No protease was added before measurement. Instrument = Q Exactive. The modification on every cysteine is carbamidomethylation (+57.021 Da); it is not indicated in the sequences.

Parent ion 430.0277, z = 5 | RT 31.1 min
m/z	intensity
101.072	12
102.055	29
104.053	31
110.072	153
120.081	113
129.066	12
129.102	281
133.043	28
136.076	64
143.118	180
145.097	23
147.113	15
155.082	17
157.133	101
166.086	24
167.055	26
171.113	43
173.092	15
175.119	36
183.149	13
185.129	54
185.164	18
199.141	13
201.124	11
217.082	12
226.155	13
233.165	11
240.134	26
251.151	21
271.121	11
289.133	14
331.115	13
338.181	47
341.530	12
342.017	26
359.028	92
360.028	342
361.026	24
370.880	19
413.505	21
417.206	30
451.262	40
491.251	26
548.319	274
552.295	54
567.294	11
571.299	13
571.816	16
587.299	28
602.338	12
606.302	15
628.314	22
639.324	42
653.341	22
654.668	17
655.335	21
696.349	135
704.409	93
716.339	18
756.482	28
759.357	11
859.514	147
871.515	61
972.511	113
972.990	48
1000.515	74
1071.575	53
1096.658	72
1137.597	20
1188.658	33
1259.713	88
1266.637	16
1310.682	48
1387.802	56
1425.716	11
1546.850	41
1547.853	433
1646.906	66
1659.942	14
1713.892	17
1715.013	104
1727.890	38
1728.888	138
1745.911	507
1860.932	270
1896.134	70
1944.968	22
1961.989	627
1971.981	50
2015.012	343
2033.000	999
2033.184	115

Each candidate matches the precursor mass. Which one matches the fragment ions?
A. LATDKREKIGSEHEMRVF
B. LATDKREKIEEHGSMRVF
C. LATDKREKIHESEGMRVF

It's B: LATDKREKIEEHGSMRVF. Matched b and y ions stand at 8 for A, 11 for B and 8 for C.

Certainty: very strong
Fragment matches: y1 +F (166.086), y4 +MRV (552.295), y5 +S (639.324), y6 +G (696.349), y7^2 +H (417.206), y14 (1745.911), y15 +D (1860.932), y16 +T (1961.989), y16^3 (654.668), y17 +A (2033.000), b2 +LA (185.129), y14-H2O (1727.890), y14-NH3 (1728.888), y16-NH3 (1944.968), y16-NH3^2 (972.990), y17-H2O (2015.012), a2 (157.133), int AT-CO (145.097), int AT-H2O (155.082), int AT (173.092), int TD (217.082), imm E (102.055), imm M (104.053), imm H (110.072), imm F (120.081)